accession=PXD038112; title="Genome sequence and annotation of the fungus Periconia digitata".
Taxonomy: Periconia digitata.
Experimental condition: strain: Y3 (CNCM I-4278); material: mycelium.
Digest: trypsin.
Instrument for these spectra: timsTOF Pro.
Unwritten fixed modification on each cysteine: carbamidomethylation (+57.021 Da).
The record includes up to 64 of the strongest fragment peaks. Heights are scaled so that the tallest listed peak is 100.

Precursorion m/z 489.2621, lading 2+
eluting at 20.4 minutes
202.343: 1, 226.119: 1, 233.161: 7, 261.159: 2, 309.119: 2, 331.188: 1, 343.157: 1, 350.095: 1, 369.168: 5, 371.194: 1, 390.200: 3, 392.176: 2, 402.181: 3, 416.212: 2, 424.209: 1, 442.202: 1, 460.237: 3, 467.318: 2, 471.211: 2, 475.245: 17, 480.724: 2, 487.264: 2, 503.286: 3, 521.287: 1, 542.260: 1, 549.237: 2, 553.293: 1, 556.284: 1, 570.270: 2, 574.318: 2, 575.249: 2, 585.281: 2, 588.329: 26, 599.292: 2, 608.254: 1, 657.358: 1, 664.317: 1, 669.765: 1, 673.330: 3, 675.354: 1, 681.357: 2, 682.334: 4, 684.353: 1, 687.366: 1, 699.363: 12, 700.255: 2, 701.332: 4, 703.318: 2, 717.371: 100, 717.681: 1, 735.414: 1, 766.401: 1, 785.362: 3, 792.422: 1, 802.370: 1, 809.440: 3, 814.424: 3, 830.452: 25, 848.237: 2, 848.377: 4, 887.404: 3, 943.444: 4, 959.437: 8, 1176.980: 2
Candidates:
  FIELAEQK | 0.99
Modifications: none | Molecular formula: C45H72N10O14 | Precursor error: -13.6 ppm | Intensity explained: 63% | Backbone bonds with an ion: 5 of 7 | Protein's organism: Periconia digitata | Measured neutral mass: 976.510 Da
Ion assignments: 475.245 = y4 | 588.329 = y5 | 717.371 = y6 | 830.452 = y7 | 261.159 = b2 | 390.200 = b3 | 503.286 = b4 | 574.318 = b5 | 699.363 = y6-H2O | 233.161 = a2